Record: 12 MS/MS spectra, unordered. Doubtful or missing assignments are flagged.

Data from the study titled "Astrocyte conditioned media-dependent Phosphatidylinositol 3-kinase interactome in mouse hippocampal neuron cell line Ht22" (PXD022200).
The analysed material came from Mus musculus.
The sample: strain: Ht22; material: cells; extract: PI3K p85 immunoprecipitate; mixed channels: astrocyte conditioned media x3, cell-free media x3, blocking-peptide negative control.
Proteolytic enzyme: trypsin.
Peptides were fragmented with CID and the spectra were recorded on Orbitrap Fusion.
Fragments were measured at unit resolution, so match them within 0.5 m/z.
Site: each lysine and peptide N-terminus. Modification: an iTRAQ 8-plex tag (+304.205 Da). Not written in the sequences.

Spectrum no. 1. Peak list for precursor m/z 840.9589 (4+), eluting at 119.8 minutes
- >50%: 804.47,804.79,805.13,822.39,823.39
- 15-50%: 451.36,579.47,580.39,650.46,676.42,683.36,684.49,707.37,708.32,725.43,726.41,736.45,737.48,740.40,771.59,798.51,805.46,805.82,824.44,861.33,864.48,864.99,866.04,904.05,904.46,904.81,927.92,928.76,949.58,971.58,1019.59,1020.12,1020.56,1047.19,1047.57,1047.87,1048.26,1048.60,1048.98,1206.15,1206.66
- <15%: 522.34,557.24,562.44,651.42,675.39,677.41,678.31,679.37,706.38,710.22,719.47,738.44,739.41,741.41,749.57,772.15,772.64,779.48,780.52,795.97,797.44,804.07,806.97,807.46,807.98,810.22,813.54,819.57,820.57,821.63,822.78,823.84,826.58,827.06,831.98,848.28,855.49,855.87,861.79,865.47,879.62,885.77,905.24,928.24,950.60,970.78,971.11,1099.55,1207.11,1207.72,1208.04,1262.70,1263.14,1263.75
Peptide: N[+0.9840]GFIQSLKDDPSQSAN[+0.9840]VLGEAQK 50% or N[+0.9840]GFIQSLKDDPSQSANVLGEAQ[+0.9840]K 25% or NGFIQ[+0.9840]SLKDDPSQSAN[+0.9840]VLGEAQK 10% or NGFIQ[+0.9840]SLKDDPSQSANVLGEAQ[+0.9840]K 5%
Source protein: Immunoglobulin G-binding protein A (spa, P38507) | Residues: 62-84 | Precursor neutral mass: 3359.806 Da
Marked peaks for the leading candidate: 451.36: y1, 579.47: y2, 650.46: y3, 651.42: y3 13C, 719.47: b4-18, 725.43: y11^2, 737.48: b4, 738.44: b4 13C, 749.57: b8^2, 779.48: y4, 864.48: b10^2, 949.58: y6, 950.60: y6 13C, 1047.57: b7-18, 1048.60: y7 or b7-17, 1206.66: b17^2

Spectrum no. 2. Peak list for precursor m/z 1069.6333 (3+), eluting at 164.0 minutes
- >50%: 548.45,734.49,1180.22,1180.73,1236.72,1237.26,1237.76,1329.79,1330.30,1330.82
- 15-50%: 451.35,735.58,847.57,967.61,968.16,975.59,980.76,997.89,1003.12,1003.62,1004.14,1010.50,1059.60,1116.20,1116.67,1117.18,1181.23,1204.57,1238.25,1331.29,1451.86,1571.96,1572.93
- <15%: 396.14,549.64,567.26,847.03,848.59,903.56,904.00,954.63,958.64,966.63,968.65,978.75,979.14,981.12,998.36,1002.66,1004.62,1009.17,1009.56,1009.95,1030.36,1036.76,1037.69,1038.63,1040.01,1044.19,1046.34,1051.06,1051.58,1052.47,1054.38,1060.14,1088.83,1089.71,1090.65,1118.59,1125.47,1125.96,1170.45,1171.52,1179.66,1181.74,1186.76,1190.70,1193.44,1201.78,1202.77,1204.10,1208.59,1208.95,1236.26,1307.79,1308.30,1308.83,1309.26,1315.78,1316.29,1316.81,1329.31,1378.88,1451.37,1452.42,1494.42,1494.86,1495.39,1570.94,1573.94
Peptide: WNKLEDVAQLQALLQIWPK via the M+1 peak 70% or WNKLEDVAQLQ[+0.9840]ALLQIWPK 10% or WN[+0.9840]KLEDVAQLQALLQIWPK 5%
Source protein: Phosphatidylinositol 4,5-bisphosphate 3-kinase catalytic subunit beta isoform (Pik3cb, Q8BTI9) | Residues: 576-594 | Precursor neutral mass: 3205.878 Da (M+1 peak)
Marked peaks for the leading candidate: 451.35: y1, 548.45: y2, 549.64: y2 13C, 734.49: y3, 735.58: y3 13C, 847.03: b9^2, 847.57: y4, 848.59: y4 13C, 904.00: b10^2, 958.64: y5-17 or b11-18^2, 967.61: b11^2, 975.59: y5, 1003.12: b12^2, 1009.56: a3, 1037.69: b3, 1059.60: b13^2, 1088.83: y6, 1116.20: b14^2, 1180.22: b15^2, 1201.78: y7, 1202.77: y7 13C, 1236.72: b16^2, 1329.79: b17^2

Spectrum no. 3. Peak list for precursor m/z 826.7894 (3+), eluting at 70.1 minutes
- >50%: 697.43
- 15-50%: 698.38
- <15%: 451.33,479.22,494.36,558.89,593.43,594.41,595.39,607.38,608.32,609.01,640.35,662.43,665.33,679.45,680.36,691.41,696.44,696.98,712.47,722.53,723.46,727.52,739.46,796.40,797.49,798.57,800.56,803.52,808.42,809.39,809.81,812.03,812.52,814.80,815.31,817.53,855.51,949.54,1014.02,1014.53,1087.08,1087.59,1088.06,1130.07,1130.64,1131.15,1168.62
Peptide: KLHEYN[+0.9840]TQFQEK 30% or KLHEYNTQ[+0.9840]FQEK 30% or KLHEYNTQFQEK via the M+1 peak 30%
Source protein: Phosphatidylinositol 3-kinase regulatory subunit alpha (Pik3r1, P26450) | Residues: 448-459 | Precursor neutral mass: 2477.346 Da
Marked peaks for the leading candidate: 697.43: b6^2

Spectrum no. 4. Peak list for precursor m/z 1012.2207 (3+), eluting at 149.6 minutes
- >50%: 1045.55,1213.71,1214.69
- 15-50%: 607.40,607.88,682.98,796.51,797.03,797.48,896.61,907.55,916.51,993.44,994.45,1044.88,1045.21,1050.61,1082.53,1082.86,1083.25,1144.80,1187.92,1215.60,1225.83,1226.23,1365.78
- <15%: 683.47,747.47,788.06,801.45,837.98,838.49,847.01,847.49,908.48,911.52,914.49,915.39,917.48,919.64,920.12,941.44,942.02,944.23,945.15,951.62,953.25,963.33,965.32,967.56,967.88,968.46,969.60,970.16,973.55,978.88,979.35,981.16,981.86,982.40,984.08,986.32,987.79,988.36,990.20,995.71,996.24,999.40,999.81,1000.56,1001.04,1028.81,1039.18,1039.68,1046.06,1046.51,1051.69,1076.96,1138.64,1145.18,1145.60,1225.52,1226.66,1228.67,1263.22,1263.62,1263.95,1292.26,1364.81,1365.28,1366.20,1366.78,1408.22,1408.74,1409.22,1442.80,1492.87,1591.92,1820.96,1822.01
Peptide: LLDFGSLSNLQVTQPTVGM[+15.9949]NFK via the M+1 peak 45% or LLDFGSLSN[+0.9840]LQVTQPTVGM[+15.9949]NFK 10% or LLDFGSLSNLQVTQ[+0.9840]PTVGM[+15.9949]NFK 5% or LLDFGSLSNLQ[+0.9840]VTQPTVGM[+15.9949]NFK 5%
Precursor neutral mass: 3033.640 Da (M+1 peak)
Marked peaks for the leading candidate: 607.40: y8^2, 796.51: b12^2, 847.01: b13^2, 916.51: y5, 917.48: y5 13C, 1050.61: b7, 1051.69: b7 13C, 1213.71: y8, 1214.69: y8 13C, 1292.26: b21^2, 1364.81: b10, 1442.80: y10, 1492.87: b11, 1591.92: b12, 1820.96: b14, 1822.01: b14 13C

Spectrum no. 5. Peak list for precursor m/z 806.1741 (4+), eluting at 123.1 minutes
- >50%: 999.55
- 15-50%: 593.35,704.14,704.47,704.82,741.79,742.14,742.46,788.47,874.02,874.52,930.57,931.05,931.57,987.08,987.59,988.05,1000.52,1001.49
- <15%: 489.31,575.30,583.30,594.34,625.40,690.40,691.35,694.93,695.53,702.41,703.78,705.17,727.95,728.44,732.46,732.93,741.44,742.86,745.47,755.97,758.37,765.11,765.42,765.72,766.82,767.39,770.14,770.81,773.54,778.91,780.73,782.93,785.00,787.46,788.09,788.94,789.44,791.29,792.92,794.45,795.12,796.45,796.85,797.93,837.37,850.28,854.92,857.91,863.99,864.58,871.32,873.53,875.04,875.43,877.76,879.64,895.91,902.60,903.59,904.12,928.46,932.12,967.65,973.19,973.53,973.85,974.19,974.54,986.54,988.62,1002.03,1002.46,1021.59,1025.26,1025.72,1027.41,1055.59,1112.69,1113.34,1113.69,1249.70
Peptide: KEQQNAFYEILHLPNLNEEQR 98%
Chemical formula: C129[13C]14H225N39[15N]2O43 | Bonds covered: 8 of 20 | Source protein: Immunoglobulin G-binding protein A (spa, P38507) | Residues: 218-238 | Precursor neutral mass: 3220.667 Da | Specificity: one end was not made by the enzyme | Order not fixed by the main ion series: K1-F7, Y8-E9, L16-R21
Marked peaks: 704.14: b12^3, 727.95: b7^2, 741.79: b13^3, 788.47: y6, 874.02: b9^2, 902.60: y7, 930.57: b10^2, 987.08: b11^2, 999.55: y8, 1000.52: y8 13C, 1112.69: y9, 1249.70: y10

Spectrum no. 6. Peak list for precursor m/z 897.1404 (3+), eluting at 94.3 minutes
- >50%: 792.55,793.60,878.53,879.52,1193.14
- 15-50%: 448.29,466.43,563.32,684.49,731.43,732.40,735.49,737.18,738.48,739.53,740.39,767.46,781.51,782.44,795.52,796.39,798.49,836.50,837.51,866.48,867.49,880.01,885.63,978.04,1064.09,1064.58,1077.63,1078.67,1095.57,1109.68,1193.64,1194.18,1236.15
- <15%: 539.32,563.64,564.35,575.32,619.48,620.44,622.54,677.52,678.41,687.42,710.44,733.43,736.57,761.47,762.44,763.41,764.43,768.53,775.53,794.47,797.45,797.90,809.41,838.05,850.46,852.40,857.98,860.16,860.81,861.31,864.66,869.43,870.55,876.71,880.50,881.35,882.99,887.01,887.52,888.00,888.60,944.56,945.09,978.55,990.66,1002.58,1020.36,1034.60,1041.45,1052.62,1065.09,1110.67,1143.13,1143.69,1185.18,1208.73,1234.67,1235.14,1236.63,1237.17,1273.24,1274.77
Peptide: TESITATSPASMVGGKPGSFR 65%
Precursor neutral mass: 2688.399 Da
Marked peaks: 466.43: y4, 563.32: y5, 732.40: b12-18^2, 735.49: b4, 736.57: b4 13C, 836.50: b5, 978.04: y17^2, 1034.60: y18^2 or y7-18, 1052.62: y7, 1064.09: b16^2, 1095.57: b8, 1109.68: y8, 1110.67: y8 13C, 1208.73: y9

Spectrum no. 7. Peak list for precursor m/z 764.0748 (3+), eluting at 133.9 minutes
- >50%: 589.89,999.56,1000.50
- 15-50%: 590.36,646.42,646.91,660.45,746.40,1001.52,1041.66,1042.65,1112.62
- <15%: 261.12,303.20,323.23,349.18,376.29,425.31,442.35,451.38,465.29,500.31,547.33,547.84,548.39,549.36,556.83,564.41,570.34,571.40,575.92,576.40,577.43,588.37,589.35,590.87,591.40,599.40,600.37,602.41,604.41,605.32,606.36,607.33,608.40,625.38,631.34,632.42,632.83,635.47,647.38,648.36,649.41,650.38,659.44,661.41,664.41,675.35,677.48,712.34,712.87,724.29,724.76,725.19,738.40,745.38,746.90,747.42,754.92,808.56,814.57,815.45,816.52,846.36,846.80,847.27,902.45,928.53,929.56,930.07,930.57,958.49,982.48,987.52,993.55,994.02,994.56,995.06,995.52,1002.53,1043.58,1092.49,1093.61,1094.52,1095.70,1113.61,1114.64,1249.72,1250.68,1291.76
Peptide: AFYEILHLPNLNEEQR 99%
Chemical formula: C97[13C]7H160N27[15N]O30 | Bonds covered: 10 of 15 | Source protein: Immunoglobulin G-binding protein A (spa, P38507) | Residues: 223-238 | Precursor neutral mass: 2289.203 Da | Specificity: one end was not made by the enzyme | Order not fixed by the main ion series: F2-E4, N10-L11, N12-E13, Q15-R16
Marked peaks: 303.20: y2, 376.29: b1, 500.31: y8^2, 556.83: y9^2, 589.89: b7^2, 625.38: y10^2, 646.42: b8^2, 675.35: y5, 738.40: y12^2, 808.56: b11^2, 815.45: b4, 816.52: b4 13C, 902.45: y7, 928.53: b5, 929.56: b5 13C, 930.07: b13^2, 994.56: b14^2, 999.56: y8, 1000.50: y8 13C, 1041.66: b6, 1042.65: b6 13C, 1112.62: y9, 1113.61: y9 13C, 1249.72: y10, 1250.68: y10 13C, 1291.76: b8

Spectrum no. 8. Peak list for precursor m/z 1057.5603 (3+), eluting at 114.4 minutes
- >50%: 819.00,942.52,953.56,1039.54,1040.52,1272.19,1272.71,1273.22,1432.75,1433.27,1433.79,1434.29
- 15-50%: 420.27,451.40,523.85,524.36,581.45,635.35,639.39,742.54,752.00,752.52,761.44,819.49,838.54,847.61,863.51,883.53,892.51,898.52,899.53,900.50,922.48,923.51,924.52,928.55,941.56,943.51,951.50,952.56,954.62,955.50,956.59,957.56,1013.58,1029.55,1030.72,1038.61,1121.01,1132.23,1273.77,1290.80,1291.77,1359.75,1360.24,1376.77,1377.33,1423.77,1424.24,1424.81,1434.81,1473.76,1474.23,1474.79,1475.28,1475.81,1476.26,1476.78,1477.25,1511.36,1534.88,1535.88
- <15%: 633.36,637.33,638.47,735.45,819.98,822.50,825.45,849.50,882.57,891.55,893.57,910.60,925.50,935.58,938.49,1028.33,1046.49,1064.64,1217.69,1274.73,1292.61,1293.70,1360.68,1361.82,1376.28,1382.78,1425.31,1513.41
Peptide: TSQNSELNNMQDLVEDYKK via the M+2 peak 85%
Chemical formula: C114[13C]21H222N35[15N]3O46S | Bonds covered: 9 of 18 | Source protein: Keratin, type II cytoskeletal 2 epidermal (KRT2, P35908) | Residues: 248-266 | Precursor neutral mass: 3169.659 Da (M+2 peak) | Order not fixed by the main ion series: T1-N4, N8-M10, Q11-V14, E15-D16
Marked peaks: 451.40: y1, 523.85: y3^2, 735.45: b4, 822.50: b5, 883.53: y2, 951.50: b6, 1046.49: y3 or b7-18, 1064.64: b7, 1217.69: y15^2, 1290.80: y5, 1291.77: y5 13C, 1359.75: b18^2, 1423.77: b10

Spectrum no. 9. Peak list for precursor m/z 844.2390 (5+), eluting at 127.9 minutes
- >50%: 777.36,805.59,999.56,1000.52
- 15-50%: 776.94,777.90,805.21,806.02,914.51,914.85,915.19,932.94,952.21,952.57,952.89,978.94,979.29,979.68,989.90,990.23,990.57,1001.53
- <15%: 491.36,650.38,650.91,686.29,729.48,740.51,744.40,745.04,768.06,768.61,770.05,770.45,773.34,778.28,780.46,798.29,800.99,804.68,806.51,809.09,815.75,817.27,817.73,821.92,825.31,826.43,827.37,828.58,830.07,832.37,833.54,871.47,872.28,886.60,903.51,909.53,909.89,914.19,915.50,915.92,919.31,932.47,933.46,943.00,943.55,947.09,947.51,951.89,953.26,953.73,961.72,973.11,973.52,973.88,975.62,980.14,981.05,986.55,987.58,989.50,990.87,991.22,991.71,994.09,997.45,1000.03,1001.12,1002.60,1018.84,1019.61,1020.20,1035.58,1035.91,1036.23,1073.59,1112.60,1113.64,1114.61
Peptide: ADNKFN[+0.9840]KEQQNAFYEILHLPN[+0.9840]LNEEQR 10% or ADNKFN[+0.9840]KEQQNAFYEILHLPNLNEEQ[+0.9840]R 5% or ADN[+0.9840]KFNKEQQNAFYEILHLPN[+0.9840]LNEEQR 5% or ADNKFN[+0.9840]KEQQNAFYEILHLPNLN[+0.9840]EEQR 5%
Precursor neutral mass: 4216.159 Da
Marked peaks for the leading candidate: 491.36: b2, 650.38: b6^2, 770.45: y6-18, 817.27: b13^3, 903.51: y7, 914.85: b15^3, 1019.61: b4-18

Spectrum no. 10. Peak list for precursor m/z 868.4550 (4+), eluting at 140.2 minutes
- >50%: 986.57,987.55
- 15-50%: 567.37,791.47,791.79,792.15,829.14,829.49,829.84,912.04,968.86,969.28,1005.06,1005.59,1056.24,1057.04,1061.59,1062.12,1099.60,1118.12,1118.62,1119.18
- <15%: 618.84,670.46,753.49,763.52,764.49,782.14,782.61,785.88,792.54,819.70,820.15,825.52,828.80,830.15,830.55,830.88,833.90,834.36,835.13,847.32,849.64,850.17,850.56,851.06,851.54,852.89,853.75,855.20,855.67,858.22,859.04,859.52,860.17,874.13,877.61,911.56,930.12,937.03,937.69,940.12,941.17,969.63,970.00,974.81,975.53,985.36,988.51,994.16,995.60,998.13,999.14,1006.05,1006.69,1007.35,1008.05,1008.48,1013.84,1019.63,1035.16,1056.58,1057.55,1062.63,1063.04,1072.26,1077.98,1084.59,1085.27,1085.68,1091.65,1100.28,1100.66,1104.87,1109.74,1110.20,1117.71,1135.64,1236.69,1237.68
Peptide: FN[+0.9840]KEQQNAFYEILHLPNLTEEQR 65% or FNKEQQN[+0.9840]AFYEILHLPNLTEEQR 15% or FNKEQQ[+0.9840]NAFYEILHLPNLTEEQR 10% or FNKEQ[+0.9840]QNAFYEILHLPNLTEEQR 5%
Source protein: Immunoglobulin G-binding protein A (spa, P38507) | Residues: 274-296 | Precursor neutral mass: 3469.791 Da
Marked peaks for the leading candidate: 567.37: b2, 791.47: b14^3, 829.14: b15^3, 859.04: b9^2, 986.57: y8, 987.55: y8 13C, 1005.06: b11^2, 1061.59: b12^2, 1099.60: y9, 1118.12: b13^2, 1236.69: y10 or y20^2

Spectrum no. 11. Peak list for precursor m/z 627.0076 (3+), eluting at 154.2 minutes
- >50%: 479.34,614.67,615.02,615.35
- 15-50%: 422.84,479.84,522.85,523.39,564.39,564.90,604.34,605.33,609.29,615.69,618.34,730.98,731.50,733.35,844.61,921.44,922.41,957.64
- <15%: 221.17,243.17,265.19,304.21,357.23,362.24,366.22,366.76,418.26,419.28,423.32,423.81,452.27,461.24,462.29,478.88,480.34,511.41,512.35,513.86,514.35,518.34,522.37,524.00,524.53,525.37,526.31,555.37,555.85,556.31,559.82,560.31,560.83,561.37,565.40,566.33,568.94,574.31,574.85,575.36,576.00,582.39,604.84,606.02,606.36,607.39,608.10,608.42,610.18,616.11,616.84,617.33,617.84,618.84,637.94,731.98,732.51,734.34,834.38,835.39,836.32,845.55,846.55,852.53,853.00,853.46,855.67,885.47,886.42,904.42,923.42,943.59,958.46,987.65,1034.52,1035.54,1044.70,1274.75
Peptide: AIEILISTEWN[+0.9840]ER 65% or AIEILISTEWNER via the M+1 peak 30%
Source protein: Phosphatidylinositol 3-kinase regulatory subunit alpha (Pik3r1, P26450) | Residues: 289-301 | Precursor neutral mass: 1878.001 Da
Marked peaks for the leading candidate: 304.21: y2, 418.26: y6^2, 419.28: y3, 422.84: b5^2, 479.34: b6^2, 518.34: y8^2, 522.85: b7^2, 564.39: b8-18^2, 574.85: y9^2, 605.33: y4, 618.34: b3, 637.94: b9^2, 730.98: b10^2, 731.50: b4, 734.34: y5, 835.39: y6, 836.32: y6 13C, 844.61: b5, 845.55: b5 13C, 853.00: b12^2, 904.42: y7-18, 957.64: b6, 958.46: b6 13C, 1044.70: b7, 1274.75: b9

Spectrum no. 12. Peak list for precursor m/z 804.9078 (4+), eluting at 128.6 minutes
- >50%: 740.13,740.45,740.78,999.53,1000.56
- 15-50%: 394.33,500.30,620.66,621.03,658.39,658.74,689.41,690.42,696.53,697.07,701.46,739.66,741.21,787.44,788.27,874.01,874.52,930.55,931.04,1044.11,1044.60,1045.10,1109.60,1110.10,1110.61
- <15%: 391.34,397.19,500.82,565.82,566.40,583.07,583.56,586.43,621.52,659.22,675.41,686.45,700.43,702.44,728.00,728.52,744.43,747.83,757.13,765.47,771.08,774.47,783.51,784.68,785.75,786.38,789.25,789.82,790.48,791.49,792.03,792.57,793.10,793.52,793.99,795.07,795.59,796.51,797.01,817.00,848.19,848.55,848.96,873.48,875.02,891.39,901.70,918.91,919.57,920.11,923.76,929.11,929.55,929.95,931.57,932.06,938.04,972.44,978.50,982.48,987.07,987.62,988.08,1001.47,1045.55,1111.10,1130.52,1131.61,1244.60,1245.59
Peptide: KEQQNAFYEILNMPNLNEEQR 85%
Chemical formula: C126[13C]14H222N38[15N]2O44S | Bonds covered: 8 of 20 | Source protein: Immunoglobulin G-binding protein A (spa, P38507) | Residues: 160-180 | Precursor neutral mass: 3215.602 Da | Specificity: one end was not made by the enzyme | Order not fixed by the main ion series: K1-F7, Y8-E9, P14-N15, N17-R21
Marked peaks: 675.41: y5, 728.00: b7^2, 788.27: y6, 789.25: y6 13C, 848.55: b2-18, 874.01: b9^2, 930.55: b10^2, 987.07: b11^2, 999.53: y8, 1000.56: y8 13C, 1044.11: b12^2, 1109.60: b13^2, 1130.52: y9, 1131.61: y9 13C, 1244.60: y10, 1245.59: y10 13C